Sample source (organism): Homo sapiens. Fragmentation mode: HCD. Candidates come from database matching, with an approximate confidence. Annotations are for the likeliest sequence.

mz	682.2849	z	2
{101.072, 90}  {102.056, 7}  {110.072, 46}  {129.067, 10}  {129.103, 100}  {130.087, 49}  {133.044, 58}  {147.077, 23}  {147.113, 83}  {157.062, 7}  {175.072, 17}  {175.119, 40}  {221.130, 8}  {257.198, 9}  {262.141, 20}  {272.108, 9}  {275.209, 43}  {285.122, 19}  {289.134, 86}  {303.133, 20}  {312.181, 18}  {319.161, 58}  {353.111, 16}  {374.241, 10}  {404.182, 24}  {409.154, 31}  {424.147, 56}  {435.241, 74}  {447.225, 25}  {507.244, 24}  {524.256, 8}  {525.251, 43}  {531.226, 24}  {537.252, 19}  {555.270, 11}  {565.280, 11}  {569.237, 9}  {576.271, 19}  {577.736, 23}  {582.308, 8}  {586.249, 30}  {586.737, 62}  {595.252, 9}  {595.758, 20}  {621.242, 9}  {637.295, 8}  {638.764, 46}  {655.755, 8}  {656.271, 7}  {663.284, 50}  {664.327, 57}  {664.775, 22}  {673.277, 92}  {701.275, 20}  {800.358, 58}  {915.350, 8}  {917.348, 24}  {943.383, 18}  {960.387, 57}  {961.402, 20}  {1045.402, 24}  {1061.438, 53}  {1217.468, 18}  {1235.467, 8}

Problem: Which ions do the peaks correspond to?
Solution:
mz,ion
147.113,y1 +K
262.141,y2 +D
319.161,y3 +G
447.225,y4 +Q
576.271,y5 +E
663.284,y6 +S
800.358,y7 +H
960.387,y8 +C(cam)
1061.438,y9 +T
531.226,y9²⁺
595.252,y10²⁺ +Q
638.764,y11²⁺ +S
175.072,b2 +SS
303.133,b3 +Q
404.182,b4 +T
701.275,b6 +C(cam)H
917.348,b8 +SE
1045.402,b9 +Q
1217.468,b11 +GD
129.103,y1-H2O
130.087,y1-NH3
586.249,y10-H2O²⁺
586.737,y10-NH3²⁺
157.062,b2-H2O
285.122,b3-H2O
147.077,a2
673.277,prec-H2O²⁺
101.072,imm(Q)
102.056,imm(E)
110.072,imm(H)
133.044,imm(C(cam))

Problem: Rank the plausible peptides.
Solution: SSQTC(cam)HSEQGDK
Posterior probability: 0.99

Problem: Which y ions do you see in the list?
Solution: y1, y2, y3, y4, y5, y6, y7, y8, y9, y10 and y11.

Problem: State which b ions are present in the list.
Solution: b2, b3, b4, b6, b8, b9 and b11.

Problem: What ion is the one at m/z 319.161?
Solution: m/z 319.161 is assigned as y3, that is, the last 3 residues (GDK), charge 1+.